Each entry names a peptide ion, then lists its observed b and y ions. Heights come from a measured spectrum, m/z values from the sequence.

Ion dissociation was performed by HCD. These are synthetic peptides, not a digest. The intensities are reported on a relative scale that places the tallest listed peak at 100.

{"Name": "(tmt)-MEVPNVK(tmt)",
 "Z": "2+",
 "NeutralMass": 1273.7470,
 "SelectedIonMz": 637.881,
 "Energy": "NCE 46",
 "data": [[361.211, 40, "b1"], [376.276, 26, "y1"], [475.344, 13, "y2"], [490.253, 100, "b2"], [686.440, 28, "y4"], [785.508, 2, "y5"], [800.417, 4, "b5"]]}

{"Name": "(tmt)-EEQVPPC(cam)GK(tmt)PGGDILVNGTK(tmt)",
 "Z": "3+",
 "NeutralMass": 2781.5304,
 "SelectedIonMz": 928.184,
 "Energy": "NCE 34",
 "data": [[359.213, 14, "b1"], [376.276, 14, "y1"], [477.323, 3, "y2"], [488.255, 24, "b2"], [534.345, 17, "y3"], [616.314, 76, "b3"], [648.388, 28, "y4"], [650.377, 3, "y11++"], [715.382, 97, "b4"], [742.403, 41, "b9++"], [747.456, 17, "y5"], [812.435, 3, "b5"], [829.006, 3, "y12++"], [857.517, 3, "y13++"], [860.540, 10, "y6"], [905.464, 31, "b13++"], [937.532, 3, "y14++"], [962.006, 7, "b14++"], [973.624, 17, "y7"], [986.059, 14, "y15++"], [1018.548, 7, "b15++"], [1034.585, 100, "y16++"], [1068.082, 3, "b16++"], [1084.119, 7, "y17++"], [1125.104, 3, "b17++"], [1299.747, 28, "y11"]]}

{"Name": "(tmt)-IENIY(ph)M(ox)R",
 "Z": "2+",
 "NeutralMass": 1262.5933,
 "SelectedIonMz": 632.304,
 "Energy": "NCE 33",
 "data": [[175.119, 100, "y1"], [322.154, 5, "y2"], [343.254, 88, "b1"], [472.297, 62, "b2"], [565.184, 8, "y3"], [586.340, 55, "b3"], [678.268, 5, "y4"], [699.424, 70, "b4"], [792.311, 13, "y5"], [921.354, 10, "y6"], [942.453, 35, "b5"], [1089.489, 11, "b6"]]}

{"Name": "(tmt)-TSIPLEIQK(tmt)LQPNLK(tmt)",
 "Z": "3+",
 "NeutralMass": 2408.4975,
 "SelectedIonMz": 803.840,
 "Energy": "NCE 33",
 "data": [[331.218, 16, "b1"], [376.276, 26, "y1"], [418.250, 37, "b2"], [489.360, 11, "y2"], [531.334, 68, "b3"], [649.932, 11, "y7++"], [700.456, 100, "y4"], [713.961, 11, "y8++"], [734.961, 37, "b9++"], [770.503, 21, "y9++"], [791.503, 47, "b10++"], [828.514, 16, "y5"], [855.532, 68, "b11++"], [870.513, 16, "b6"], [940.093, 63, "y12++"], [941.598, 16, "y6"], [1017.622, 5, "b14++"], [1040.151, 11, "y14++"]]}

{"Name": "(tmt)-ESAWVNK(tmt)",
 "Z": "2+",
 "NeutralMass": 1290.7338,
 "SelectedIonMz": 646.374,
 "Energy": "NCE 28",
 "data": [[359.213, 100, "b1"], [376.276, 44, "y1"], [446.245, 45, "b2"], [490.319, 73, "y2"], [517.282, 77, "b3"], [589.387, 72, "y3"], [703.361, 63, "b4"], [775.466, 53, "y4"], [802.430, 49, "b5"], [846.503, 23, "y5"], [916.473, 18, "b6"], [933.536, 54, "y6"]]}

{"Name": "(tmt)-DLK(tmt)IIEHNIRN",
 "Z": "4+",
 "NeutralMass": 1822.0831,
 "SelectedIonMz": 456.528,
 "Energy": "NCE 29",
 "data": [[133.061, 2, "y1"], [289.162, 5, "y2"], [327.178, 19, "y5++"], [345.197, 50, "b1"], [391.699, 2, "y6++"], [402.246, 19, "y3"], [408.273, 52, "b3++"], [436.608, 16, "b7+++"], [455.944, 3, "y9+++"], [458.281, 3, "b2"], [464.815, 75, "b4++"], [474.622, 16, "b8+++"], [516.289, 40, "y4"], [521.357, 43, "b5++"], [585.879, 100, "b6++"], [653.348, 19, "y5"], [782.390, 12, "y6"], [895.474, 3, "y7"]]}

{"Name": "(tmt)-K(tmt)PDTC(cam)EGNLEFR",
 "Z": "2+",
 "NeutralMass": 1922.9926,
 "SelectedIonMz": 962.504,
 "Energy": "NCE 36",
 "data": [[175.119, 29, "y1"], [322.187, 56, "y2"], [451.230, 5, "y3"], [564.314, 5, "y4"], [587.428, 93, "b1"], [595.318, 5, "b6++"], [623.829, 4, "b7++"], [680.850, 31, "b8++"], [735.378, 32, "y6"], [737.392, 14, "b9++"], [799.508, 52, "b3"], [801.914, 19, "b10++"], [875.448, 6, "b11++"], [1125.499, 83, "y9"], [1189.629, 8, "b6"], [1240.526, 8, "y10"], [1337.579, 100, "y11"], [1602.820, 9, "b10"], [1749.888, 5, "b11"]]}

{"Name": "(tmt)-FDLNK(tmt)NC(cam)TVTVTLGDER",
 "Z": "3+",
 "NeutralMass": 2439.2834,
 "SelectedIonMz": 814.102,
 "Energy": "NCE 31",
 "data": [[175.119, 23, "y1"], [304.162, 100, "y2"], [377.239, 5, "b1"], [419.188, 1, "y3"], [476.210, 4, "y4"], [492.266, 22, "b2"], [538.829, 4, "b5++"], [589.294, 2, "y5"], [595.850, 6, "b6++"], [605.350, 2, "b3"], [675.866, 8, "b7++"], [690.342, 6, "y6"], [719.393, 5, "b4"], [726.389, 15, "b8++"], [775.924, 21, "b9++"], [826.448, 22, "b10++"], [861.456, 3, "y13++"], [875.982, 17, "b11++"], [890.458, 14, "y8"], [926.506, 14, "b12++"], [975.020, 26, "y15++"], [983.048, 6, "b13++"], [989.526, 8, "y9"], [1011.558, 5, "b14++"], [1032.533, 10, "y16++"], [1069.072, 74, "b15++"], [1090.574, 9, "y10"], [1133.593, 14, "b16++"], [1250.604, 4, "y11"], [1364.647, 4, "y12"]]}

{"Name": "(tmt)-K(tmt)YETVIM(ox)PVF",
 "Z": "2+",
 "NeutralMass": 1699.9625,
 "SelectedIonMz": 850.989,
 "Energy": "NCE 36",
 "data": [[166.086, 2, "y1"], [265.155, 6, "y2"], [362.207, 16, "y3"], [509.243, 3, "y4"], [540.329, 100, "b5++"], [587.428, 13, "b1"], [596.871, 86, "b6++"], [670.388, 46, "b7++"], [750.491, 5, "b2"], [768.449, 2, "b9++"], [879.534, 15, "b3"], [980.582, 29, "b4"], [1079.650, 38, "b5"], [1192.734, 28, "b6"], [1339.770, 6, "b7"]]}

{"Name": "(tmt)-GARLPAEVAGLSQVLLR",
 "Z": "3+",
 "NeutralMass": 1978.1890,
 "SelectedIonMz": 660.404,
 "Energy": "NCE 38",
 "data": [[175.119, 96, "y1"], [257.669, 67, "b3++"], [287.192, 5, "b1"], [288.203, 15, "y2"], [314.211, 6, "b4++"], [314.711, 1, "y5++"], [358.229, 10, "b2"], [362.737, 4, "b5++"], [398.256, 10, "b6++"], [401.287, 16, "y3"], [462.777, 100, "b7++"], [500.355, 17, "y4"], [512.311, 34, "b8++"], [514.330, 7, "b3"], [547.830, 34, "b9++"], [576.340, 97, "b10++"], [627.414, 3, "b4"], [628.414, 19, "y5"], [632.882, 57, "b11++"], [676.398, 55, "b12++"], [676.898, 33, "y13++"], [715.446, 63, "y6"], [740.428, 87, "b13++"], [789.962, 32, "b14++"], [795.504, 4, "b6"], [811.491, 3, "y15++"], [828.530, 16, "y7"], [846.504, 11, "b15++"], [847.010, 10, "y16++"], [885.552, 84, "y8"], [903.046, 11, "b16++"], [924.546, 24, "b7"], [956.589, 100, "y9"], [1023.615, 6, "b8"], [1055.657, 47, "y10"], [1094.652, 6, "b9"], [1151.673, 18, "b10"], [1184.700, 18, "y11"], [1255.737, 12, "y12"], [1264.757, 5, "b11"], [1351.790, 5, "b12"], [1352.790, 52, "y13"], [1465.874, 9, "y14"], [1479.848, 3, "b13"], [1621.975, 2, "y15"]]}